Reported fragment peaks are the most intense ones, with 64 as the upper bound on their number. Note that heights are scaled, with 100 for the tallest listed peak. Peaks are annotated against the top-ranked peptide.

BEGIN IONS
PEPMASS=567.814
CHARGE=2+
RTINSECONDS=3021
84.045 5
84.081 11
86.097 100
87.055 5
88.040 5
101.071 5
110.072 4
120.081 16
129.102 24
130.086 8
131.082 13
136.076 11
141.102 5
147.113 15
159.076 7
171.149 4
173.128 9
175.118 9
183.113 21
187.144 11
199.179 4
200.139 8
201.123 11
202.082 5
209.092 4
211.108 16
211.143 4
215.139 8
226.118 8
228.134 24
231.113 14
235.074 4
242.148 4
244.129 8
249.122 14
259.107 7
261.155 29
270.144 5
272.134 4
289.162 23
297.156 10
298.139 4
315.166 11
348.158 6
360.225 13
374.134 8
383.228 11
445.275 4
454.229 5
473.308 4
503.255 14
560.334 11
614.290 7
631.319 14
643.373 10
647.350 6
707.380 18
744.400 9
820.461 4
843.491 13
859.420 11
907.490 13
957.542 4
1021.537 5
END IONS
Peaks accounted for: 147.113 = y1, 261.155 = y2, 360.225 = y3, 473.308 = y4, 560.334 = y5, 707.380 = y6, 820.461 = y7, 907.490 = y8, 1021.537 = y9, 228.134 = b2, 315.166 = b3, 129.102 = y1-H2O, 130.086 = y1-NH3, 244.129 = y2-NH3, 843.491 = y8-CH4SO, 957.542 = y9-CH4SO, 211.108 = b2-NH3, 297.156 = b3-H2O, 298.139 = b3-NH3, 200.139 = a2, 173.128 = internal-SL-CO, 183.113 = internal-SL-H2O, 201.123 = internal-SL, 202.082 = internal-NS, 235.074 = internal-M[Oxidation]S, 348.158 = internal-SLM[Oxidation], 84.081 = imm(K-NH3), 86.097 = imm(L/I), 87.055 = imm(N)
Peptide candidates:
  LNSLM[Oxidation]SLVNK: 99%
Formula: C48H87N13O16S
Taxon: Homo sapiens

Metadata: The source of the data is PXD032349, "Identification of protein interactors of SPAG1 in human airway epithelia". Source species: Homo sapiens. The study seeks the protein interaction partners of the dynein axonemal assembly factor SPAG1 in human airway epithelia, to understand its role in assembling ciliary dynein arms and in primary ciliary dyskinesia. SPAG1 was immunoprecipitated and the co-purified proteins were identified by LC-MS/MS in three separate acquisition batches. Enzyme used for proteolysis: trypsin. How were the spectra acquired? On Q Exactive HF, using HCD.